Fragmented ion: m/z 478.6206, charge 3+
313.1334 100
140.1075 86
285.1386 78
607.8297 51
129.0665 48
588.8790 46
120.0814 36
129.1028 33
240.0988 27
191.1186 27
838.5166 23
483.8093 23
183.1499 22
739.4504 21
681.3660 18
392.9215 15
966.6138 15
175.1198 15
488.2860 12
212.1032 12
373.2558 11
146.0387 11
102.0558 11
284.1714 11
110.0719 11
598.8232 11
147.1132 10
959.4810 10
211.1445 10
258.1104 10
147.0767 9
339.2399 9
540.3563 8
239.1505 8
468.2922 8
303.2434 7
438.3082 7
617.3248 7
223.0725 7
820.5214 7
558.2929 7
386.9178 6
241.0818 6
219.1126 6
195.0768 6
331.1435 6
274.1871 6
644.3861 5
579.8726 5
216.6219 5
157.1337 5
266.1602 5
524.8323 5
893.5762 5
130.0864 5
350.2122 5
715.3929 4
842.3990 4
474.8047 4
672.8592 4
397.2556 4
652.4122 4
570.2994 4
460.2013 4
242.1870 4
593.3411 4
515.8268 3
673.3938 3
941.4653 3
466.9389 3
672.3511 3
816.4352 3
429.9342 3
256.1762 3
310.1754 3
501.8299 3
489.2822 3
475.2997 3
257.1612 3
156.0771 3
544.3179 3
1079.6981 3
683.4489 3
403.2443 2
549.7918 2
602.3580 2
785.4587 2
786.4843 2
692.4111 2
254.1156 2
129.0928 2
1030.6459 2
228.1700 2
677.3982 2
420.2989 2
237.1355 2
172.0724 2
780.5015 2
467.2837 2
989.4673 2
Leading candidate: EQPLKVSK[Propionyl]ALHK
Probability: 90%
PTMs: propionylation on K8; Theoretical neutral mass: 1432.8402 Da; Precursor error: -0.2 ppm; Intensity explained: 30%; Cleavages seen: 10 of 11; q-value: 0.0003; Source protein: Alpha-1-antiproteinase (SERPINA1, P34955); Location: 346-357; Species: Bos taurus; Measured neutral mass: 1432.840 Da; Stretches of unproven order: E1-Q2
Peak assignments: 102.0558 is a1+, 110.0719 is imm H, 129.1028 is y1-H2O+, 130.0864 is y1-NH3+, 147.1132 is y1+, 240.0988 is b2-H2O+, 241.0818 is b2-NH3+, 258.1104 is b2+, 266.1602 is y2-H2O+, 284.1714 is y2+, 339.2399 is internal-PLK, 392.9215 is y10+++, 397.2556 is y3+, 438.3082 is internal-PLKV, 468.2922 is y4+, 474.8047 is y8-H2O++, 475.2997 is y8-NH3++, 483.8093 is y8++, 540.3563 is y9++, 579.8726 is y10-H2O++, 588.8790 is y10++, 644.3861 is b11++, 652.4122 is y5+, 677.3982 is b6-H2O+, 739.4504 is y6+, 838.5166 is y7+, 966.6138 is y8+, 1079.6981 is y9+

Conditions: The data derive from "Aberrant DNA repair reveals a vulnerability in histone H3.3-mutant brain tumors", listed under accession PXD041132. The biological material was derived from Homo sapiens. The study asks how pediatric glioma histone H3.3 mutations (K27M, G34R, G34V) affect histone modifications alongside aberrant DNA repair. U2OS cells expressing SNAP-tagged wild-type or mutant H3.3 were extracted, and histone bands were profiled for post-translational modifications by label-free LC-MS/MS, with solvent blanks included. Total extracts run on SDS-PAGE; histone and SNAP-H3.3 bands excised, propionylated, trypsin digested, C8 StageTip cleaned; C18 nanoLC 50-min gradient, Q Exactive HF DDA top10. Proteolytic enzyme: trypsin. Instrument used: Q Exactive HF. Fragmentation used: HCD.